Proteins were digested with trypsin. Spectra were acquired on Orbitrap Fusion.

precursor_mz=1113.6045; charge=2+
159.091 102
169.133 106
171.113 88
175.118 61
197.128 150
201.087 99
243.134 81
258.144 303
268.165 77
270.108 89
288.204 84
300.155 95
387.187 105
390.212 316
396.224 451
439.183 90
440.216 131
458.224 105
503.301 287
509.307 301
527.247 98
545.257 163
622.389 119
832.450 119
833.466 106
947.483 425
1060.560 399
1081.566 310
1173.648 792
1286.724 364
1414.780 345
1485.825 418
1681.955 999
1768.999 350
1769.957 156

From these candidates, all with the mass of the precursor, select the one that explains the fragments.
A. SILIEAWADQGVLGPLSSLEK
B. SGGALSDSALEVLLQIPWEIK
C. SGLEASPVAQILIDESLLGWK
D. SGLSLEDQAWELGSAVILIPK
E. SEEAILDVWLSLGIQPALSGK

C
Matched b and y ion counts: 0 for A, 0 for B, 15 for C, 1 for D and 0 for E.

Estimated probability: 99%
Identified fragments:
* 390.212 = y3
* 503.301 = y4
* 832.450 = y7
* 947.483 = y8
* 1060.560 = y9
* 1173.648 = y10
* 1286.724 = y11
* 1414.780 = y12
* 1485.825 = y13
* 1681.955 = y15
* 1768.999 = y16
* 258.144 = b3
* 387.187 = b4
* 458.224 = b5
* 545.257 = b6
* 440.216 = b5-H2O
* 527.247 = b6-H2O
* 169.133 = PV-CO internal
* 171.113 = GL internal
* 197.128 = PV internal
* 201.087 = EA internal
* 243.134 = LE internal
* 268.165 = PVA internal
* 300.155 = GLE internal
* 396.224 = PVAQ internal
* 509.307 = PVAQI internal
* 622.389 = PVAQIL internal
* 159.091 = Imm-W